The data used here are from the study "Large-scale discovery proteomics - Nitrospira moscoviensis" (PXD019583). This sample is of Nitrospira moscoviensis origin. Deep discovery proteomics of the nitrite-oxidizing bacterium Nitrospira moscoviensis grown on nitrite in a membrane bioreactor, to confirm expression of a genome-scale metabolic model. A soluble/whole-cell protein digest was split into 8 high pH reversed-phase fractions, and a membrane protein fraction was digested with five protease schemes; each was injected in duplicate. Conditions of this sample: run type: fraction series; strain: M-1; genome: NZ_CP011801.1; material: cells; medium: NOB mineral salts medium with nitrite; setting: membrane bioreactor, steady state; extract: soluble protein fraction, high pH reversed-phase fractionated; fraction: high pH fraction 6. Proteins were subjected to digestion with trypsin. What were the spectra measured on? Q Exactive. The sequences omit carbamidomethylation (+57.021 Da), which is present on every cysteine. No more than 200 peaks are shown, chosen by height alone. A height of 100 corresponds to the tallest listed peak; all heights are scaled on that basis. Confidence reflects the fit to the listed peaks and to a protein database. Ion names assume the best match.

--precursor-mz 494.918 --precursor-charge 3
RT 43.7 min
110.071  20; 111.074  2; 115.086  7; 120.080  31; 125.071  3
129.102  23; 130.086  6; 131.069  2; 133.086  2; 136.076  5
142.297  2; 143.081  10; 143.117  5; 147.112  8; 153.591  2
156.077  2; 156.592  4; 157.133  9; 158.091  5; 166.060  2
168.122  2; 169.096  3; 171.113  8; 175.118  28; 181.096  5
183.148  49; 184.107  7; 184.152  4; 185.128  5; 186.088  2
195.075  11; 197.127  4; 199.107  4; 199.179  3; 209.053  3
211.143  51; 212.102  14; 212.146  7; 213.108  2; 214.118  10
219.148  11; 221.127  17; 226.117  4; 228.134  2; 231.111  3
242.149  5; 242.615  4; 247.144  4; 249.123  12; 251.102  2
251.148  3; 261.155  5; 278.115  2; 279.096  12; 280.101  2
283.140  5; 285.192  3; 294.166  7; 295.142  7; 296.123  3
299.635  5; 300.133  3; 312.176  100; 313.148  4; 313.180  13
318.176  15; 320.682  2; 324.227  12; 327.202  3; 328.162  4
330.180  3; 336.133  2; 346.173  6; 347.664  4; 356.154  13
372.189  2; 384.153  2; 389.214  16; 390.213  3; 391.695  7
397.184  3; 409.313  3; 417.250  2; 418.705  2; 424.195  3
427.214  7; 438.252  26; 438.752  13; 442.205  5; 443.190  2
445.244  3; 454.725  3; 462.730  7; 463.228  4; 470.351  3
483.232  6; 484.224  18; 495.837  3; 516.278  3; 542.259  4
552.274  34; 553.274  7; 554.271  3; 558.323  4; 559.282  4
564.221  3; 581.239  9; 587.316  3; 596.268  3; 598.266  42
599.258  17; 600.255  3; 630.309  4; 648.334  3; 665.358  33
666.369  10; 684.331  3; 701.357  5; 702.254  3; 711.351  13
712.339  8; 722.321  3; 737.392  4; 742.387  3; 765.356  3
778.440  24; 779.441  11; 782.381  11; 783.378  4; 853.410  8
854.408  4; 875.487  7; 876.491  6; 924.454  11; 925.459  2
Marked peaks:
175.118	y1
445.244	b4
558.323	b5
158.091	y1-NH3
630.309	y6-NH3
397.184	y7-NH3(2+)
197.127	b2-CH4SO
417.250	a4
136.076	imm. Y
Possible identities: {"M[Oxidation]IAIIDYGMGNLR": "25%", "MIAIIDYGM[Oxidation]GNLR": "15%", "another sequence or form": "60%"}
The doubt is over which residue is modified.
Probable co-eluting peptide: LPLIYAGNK (2+), giving y1 147.112, b2 211.143, y2 261.155, y3 318.176, b3 324.227, y4 389.214, y5 552.274, y6 665.358